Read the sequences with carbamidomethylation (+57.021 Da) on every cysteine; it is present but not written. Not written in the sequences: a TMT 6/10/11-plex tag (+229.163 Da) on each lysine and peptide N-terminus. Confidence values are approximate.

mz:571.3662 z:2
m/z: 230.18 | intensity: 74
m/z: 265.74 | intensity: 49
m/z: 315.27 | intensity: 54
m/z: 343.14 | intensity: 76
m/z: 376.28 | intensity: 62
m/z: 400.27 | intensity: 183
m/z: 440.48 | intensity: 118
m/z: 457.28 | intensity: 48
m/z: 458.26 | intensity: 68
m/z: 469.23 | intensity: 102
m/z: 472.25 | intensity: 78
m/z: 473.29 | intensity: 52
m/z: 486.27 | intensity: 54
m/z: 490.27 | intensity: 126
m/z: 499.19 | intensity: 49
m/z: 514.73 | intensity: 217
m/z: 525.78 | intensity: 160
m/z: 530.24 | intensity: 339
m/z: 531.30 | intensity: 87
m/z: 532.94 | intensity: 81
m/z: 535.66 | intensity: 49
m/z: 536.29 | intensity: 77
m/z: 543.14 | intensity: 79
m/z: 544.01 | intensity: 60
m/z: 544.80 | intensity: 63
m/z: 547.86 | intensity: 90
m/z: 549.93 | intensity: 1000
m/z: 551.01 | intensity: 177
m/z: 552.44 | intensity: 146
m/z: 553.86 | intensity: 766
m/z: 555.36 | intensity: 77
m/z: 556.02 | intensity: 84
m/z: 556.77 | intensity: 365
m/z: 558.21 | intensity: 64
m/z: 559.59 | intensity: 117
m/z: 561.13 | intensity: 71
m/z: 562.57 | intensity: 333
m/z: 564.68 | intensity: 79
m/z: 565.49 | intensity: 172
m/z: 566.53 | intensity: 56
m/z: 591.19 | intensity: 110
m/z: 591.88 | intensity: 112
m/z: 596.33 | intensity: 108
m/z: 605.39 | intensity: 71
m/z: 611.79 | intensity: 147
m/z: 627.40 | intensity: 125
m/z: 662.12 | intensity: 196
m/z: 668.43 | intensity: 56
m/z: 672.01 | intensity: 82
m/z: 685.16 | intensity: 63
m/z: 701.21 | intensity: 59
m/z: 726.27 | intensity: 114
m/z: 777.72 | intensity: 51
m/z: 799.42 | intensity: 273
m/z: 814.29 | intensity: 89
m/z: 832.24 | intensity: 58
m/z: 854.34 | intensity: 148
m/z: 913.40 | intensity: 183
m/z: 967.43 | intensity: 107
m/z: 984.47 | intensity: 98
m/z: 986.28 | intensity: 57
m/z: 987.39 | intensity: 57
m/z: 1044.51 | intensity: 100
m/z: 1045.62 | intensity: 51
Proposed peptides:
* INGLVQIR (confident)
Chemical formula: C48[13C]4H93N14[15N]O13
Error: -0.3 ppm
Matched intensity: 18%
Protein: Ubiquitin carboxyl-terminal hydrolase 29 (Usp29, Q9ES63)
Residues: 6-13
Organism: Mus musculus
Precursor neutral mass: 1140.718 Da
Peak annotations: 343.14 = b1; 400.27 = y7^2; 457.28 = b2; 486.27 = a3; 562.57 = prec-H2O^2; 627.40 = b4; 668.43 = y6-NH3; 726.27 = b5; 799.42 = y7; 854.34 = b6; 967.43 = b7

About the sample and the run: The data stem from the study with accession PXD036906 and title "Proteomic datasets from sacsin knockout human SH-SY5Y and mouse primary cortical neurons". The material is from Mus musculus. The protein sample was treated with trypsin for digestion. The experiment used CID for fragmentation. Fragment masses are of low resolution, good to about 0.5 m/z.